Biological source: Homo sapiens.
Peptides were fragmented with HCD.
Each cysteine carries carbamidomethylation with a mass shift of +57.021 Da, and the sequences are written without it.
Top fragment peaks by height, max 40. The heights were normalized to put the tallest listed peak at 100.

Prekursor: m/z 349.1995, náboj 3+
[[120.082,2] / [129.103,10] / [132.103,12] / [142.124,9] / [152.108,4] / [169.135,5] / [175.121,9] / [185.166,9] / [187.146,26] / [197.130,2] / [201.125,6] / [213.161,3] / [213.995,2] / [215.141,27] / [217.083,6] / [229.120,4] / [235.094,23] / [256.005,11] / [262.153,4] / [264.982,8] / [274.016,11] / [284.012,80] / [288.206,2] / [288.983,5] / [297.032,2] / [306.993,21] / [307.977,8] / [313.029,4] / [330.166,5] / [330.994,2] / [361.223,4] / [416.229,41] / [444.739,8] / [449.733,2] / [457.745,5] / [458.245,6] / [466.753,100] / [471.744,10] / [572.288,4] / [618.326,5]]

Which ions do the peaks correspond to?
175.121 (y1 +R); 262.153 (y2 +S); 361.223 (y3 +V); 618.326 (y5 +QE); 416.229 (y7++ +GR); 466.753 (y8++ +T); 215.141 (b2 +LT); 457.745 (y8-H2O++); 197.130 (b2-H2O); 187.146 (a2); 201.125 (EV-CO internal); 229.120 (EV internal)

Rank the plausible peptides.
LTGRQEVSR (99%)

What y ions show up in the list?
y1, y2, y3, y5, y7 and y8.

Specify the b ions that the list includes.
b2.